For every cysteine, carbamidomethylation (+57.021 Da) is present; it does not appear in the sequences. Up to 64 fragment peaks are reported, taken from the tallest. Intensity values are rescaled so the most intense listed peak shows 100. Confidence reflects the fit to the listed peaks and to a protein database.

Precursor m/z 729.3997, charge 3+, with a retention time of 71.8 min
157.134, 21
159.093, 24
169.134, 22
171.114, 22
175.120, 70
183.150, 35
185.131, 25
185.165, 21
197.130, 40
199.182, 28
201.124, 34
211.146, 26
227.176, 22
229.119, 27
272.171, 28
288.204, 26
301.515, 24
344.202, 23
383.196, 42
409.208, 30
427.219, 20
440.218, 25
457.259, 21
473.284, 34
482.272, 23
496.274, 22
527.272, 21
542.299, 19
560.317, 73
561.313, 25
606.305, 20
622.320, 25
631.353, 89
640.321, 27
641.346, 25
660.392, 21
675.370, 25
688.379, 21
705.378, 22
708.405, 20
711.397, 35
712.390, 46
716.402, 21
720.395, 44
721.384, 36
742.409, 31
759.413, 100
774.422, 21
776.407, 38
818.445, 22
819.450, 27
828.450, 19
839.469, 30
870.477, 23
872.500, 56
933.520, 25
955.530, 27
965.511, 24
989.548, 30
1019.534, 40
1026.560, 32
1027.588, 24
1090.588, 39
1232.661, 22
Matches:
#1 GSPLGDIPVFIAM[+15.9949]IQASGVAAR (90%)
Modified residues: oxidation on M13
Elemental formula: C97H160N26O29S
Calculated monoisotopic mass: 2185.1565 Da
Matched intensity: 32%
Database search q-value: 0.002
Protein: InaD-like protein (PATJ, Q8NI35)
Observed mass: 2185.177 Da
Matched peaks: 759.413 (y8), 631.353 (y7), 560.317 (y6), 175.120 (y1), 872.500 (y9), 383.196 (internal PLGD), 1019.534 (y10), 473.284 (y5), 955.530 (y10-CH4SO), 622.320 (b7-H2O), 965.511 (b10-H2O), 818.445 (b9-H2O), 716.402 (y14-H2O^2), 542.299 (y6-H2O)

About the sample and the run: The sample was obtained from Homo sapiens. Recorded for this sample: material: kidney biopsy, formalin-fixed paraffin-embedded; clinical group: focal segmental glomerulosclerosis (children). The sample was digested using trypsin. Spectra were recorded on Q Exactive HF using HCD fragmentation.